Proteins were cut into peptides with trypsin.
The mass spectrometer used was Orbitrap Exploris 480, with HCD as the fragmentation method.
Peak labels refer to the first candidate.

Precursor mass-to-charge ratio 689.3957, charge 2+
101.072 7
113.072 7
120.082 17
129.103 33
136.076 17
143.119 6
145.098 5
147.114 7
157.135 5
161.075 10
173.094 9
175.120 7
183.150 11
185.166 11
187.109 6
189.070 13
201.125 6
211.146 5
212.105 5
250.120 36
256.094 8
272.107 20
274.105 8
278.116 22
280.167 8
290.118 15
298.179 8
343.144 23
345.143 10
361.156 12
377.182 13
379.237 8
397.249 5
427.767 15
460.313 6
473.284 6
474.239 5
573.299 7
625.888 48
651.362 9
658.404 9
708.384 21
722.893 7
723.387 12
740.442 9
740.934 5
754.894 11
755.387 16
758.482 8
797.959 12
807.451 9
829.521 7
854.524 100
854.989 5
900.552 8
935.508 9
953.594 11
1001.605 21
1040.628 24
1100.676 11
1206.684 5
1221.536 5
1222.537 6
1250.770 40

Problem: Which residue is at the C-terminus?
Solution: K, that is, lysine.

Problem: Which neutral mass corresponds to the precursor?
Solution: The expression (m/z − 1.00728) × 2 evaluates to 1376.777 Da.

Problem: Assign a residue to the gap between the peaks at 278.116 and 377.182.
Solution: Taking the difference yields 99.066, in agreement with valine (V), residue mass 99.068.

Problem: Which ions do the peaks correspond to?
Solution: 147.11 y1 +K; 460.31 y4 +TVL; 758.48 y7 +GQI; 829.52 y8 +A; 900.55 y9 +A; 1001.61 y10 +T; 1100.68 y11 +V; 278.12 b2 +NY; 377.18 b3 +V; 129.10 y1-H2O; 250.12 a2; 101.07 imm(Q); 136.08 imm(Y)

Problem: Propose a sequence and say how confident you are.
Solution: NYVTAAGQITVLK [0.99]
Apparently also in the isolation window: GMTAIDTGAPISVPVGKGALGR (3+), giving 175.12 y1; 189.07 b2; 290.12 b3; 361.16 b4; 473.28 y5; 474.24 b5; 658.40 y7; 854.52 y9; 953.59 y10; 1040.63 y11; 1250.77 y13